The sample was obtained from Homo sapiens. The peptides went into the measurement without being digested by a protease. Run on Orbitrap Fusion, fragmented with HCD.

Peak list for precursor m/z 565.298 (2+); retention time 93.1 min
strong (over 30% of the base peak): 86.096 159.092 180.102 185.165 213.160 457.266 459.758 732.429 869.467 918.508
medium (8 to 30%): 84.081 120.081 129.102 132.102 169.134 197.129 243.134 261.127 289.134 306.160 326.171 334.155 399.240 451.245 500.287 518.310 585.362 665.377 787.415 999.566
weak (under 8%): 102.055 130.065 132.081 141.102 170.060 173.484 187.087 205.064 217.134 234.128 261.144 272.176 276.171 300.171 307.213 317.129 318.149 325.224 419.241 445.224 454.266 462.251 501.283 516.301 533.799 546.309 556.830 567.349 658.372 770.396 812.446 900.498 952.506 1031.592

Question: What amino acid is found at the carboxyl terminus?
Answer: Valine, i.e. V.

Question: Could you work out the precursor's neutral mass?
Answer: 1128.581 Da, i.e. (m/z − 1.00728) × 2.

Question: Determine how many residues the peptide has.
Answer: Its length is 9 residues.

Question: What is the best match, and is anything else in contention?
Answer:
#1 LM[+15.9949]GFFPFRV: 0.99

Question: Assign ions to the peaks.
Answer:
ion	m/z
y4+	518.31
y5+ +F	665.38
y6+ +F	812.45
y7+ +G	869.47
b2+ +LM[+15.9949]	261.13
b3+ +G	318.15
y4-NH3+	501.28
y8-CH4SO+	952.51
b2-CH4SO+	197.13
imm. L/I	86.10
imm. F	120.08
Looks chimeric with: VLWFKPVEL/2 at m/z 565.83, with y1+ 132.10, b2+ 213.16, y2+ 261.14, b3+ 399.24, y4+ 457.27, b4+ 546.31, y5+ 585.36, y6+ 732.43, y7+ 918.51, b8+ 999.57, y8+ 1031.59